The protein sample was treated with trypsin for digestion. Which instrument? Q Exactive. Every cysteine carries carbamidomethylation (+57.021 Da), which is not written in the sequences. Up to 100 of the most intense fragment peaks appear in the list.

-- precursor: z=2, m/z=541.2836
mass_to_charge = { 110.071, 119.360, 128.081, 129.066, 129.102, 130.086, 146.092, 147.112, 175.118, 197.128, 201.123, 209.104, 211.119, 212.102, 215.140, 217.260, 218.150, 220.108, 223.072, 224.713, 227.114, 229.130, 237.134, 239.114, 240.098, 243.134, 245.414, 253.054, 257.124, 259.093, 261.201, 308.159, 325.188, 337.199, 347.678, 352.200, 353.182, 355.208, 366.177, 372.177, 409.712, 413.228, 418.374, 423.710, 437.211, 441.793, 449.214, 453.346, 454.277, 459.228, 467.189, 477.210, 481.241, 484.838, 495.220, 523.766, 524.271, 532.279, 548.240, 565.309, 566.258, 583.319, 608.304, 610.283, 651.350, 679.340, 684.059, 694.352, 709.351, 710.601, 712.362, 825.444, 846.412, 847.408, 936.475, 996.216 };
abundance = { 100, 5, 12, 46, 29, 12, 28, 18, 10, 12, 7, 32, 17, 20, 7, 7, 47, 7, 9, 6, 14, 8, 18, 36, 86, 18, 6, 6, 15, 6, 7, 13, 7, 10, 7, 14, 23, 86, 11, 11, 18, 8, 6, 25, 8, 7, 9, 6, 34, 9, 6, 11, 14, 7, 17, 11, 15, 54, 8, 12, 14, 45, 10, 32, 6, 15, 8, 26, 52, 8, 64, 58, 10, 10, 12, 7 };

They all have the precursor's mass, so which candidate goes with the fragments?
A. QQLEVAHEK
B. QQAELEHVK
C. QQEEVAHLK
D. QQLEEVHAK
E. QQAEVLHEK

The answer is QQLEEVHAK, option D. b and y ions matched in the spectrum: 6 for A, 4 for B, 4 for C, 9 for D and 4 for E.

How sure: 0.99
Interpreted peaks: y1 = 147.112; y2 = 218.150; y3 = 355.208; y4 = 454.277; y5 = 583.319; y6 = 712.362; y7 = 825.444; y7(2+) = 413.228; b2 = 257.124; y1-18 = 129.102; y1-17 = 130.086; y2-17 = 201.123; y3-18 = 337.199; y5-18 = 565.309; y6-18 = 694.352; y6-18(2+) = 347.678; y8-17 = 936.475; b2-18 = 239.114; b2-17 = 240.098; b3-18 = 352.200; b3-17 = 353.182; b4-18 = 481.241; b5-18 = 610.283; b6-18 = 709.351; b7-18 = 846.412; b7-18(2+) = 423.710; b8-18(2+) = 459.228; a2 = 229.130; p-18(2+) = 532.279; int(HA) = 209.104; int(LE-28) = 215.140; int(VH) = 237.134; int(LE) = 243.134; int(EE) = 259.093; int(EVH) = 366.177; int(LEE) = 372.177; int(EVHA) = 437.211; int(EEVH) = 495.220; Imm-H = 110.071; b7-18 M+1 = 847.408